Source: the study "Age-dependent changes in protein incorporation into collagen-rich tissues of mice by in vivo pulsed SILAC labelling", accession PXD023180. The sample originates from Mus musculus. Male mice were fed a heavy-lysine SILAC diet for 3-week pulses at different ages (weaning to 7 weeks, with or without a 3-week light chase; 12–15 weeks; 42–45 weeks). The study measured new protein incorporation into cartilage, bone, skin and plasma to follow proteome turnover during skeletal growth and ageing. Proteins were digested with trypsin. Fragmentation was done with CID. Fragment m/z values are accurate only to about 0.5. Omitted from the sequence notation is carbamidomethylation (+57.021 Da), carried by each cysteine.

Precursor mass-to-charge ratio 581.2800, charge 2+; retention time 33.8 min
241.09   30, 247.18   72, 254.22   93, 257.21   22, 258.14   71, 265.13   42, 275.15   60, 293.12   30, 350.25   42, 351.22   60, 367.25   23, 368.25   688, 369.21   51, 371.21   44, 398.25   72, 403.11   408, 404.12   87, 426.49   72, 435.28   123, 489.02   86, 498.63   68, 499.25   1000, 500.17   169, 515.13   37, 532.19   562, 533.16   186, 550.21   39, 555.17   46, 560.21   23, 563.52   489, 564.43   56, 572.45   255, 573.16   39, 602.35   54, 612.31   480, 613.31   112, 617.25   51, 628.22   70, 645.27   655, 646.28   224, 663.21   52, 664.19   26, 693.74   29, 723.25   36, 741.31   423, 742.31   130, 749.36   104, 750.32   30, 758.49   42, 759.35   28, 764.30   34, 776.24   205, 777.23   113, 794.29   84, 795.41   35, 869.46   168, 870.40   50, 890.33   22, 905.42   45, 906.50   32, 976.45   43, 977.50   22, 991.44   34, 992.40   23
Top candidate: EYQELMNTK(+6) (near certain, 99%)
Modifications: a heavy SILAC label on K9
Molecular formula: C43[13C]6H78N12O18S
Intensity explained: 73%
Cleavages seen: 6 of 8
Precursor neutral mass: 1160.545 Da
Stretches of unproven order: E1-Y2, T8-K9
Annotation:
mz,ion
254.22,y2
368.25,y3
499.25,y4
612.31,y5
741.31,y6
371.21,y6++
869.46,y7
435.28,y7++
293.12,b2
550.21,b4
663.21,b5
794.29,b6
350.25,y3-H2O
351.22,y3-NH3
275.15,b2-H2O
403.11,b3-H2O
532.19,b4-H2O
645.27,b5-H2O
776.24,b6-H2O
890.33,b7-H2O
991.44,b8-H2O
265.13,a2
572.45,parent-H2O++
369.21,y3 isotope
500.17,y4 isotope
613.31,y5 isotope
664.19,b5 isotope
742.31,y6 isotope
777.23,b6-H2O isotope
795.41,b6 isotope
870.40,y7 isotope